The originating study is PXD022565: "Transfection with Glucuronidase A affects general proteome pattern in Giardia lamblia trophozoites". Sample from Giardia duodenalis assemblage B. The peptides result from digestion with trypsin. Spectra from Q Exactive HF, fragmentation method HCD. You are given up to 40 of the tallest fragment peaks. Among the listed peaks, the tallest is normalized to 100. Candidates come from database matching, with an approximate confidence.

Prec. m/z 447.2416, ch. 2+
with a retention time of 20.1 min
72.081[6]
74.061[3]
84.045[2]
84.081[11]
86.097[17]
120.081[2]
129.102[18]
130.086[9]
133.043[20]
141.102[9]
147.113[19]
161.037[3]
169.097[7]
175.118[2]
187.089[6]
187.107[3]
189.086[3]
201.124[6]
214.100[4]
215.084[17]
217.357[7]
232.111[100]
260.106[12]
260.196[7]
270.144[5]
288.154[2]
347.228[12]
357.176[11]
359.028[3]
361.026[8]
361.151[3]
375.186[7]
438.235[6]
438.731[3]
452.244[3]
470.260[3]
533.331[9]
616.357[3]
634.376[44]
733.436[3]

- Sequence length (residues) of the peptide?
  Residue count: 8.

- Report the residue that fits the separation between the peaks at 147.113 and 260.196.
  Subtraction gives 113.083, which matches the residue mass of leucine or isoleucine (L/I) (113.084).

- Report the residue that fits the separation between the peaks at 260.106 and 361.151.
  For a gap of 101.045, the match is threonine (T), with residue mass 101.048.

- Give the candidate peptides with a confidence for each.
  C[+57.0215]VTSVSIK
P(correct): 0.99

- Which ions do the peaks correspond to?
  147.113	y1
260.196	y2
347.228	y3
533.331	y5
634.376	y6
260.106	b2
361.151	b3
129.102	y1-H2O
130.086	y1-NH3
133.043	a1
232.111	a2
438.235	parent-H2O^2+
438.731	parent-NH3^2+
169.097	internal-SV-H2O
187.107	internal-SV
189.086	internal-TS
201.124	internal-VT
270.144	internal-VTS-H2O
288.154	internal-VTS
375.186	internal-TSVS
72.081	imm. V
74.061	imm. T
84.081	imm. K-NH3
86.097	imm. L/I

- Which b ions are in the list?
  b2 and b3.

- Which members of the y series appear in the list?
  y1, y2, y3, y5 and y6.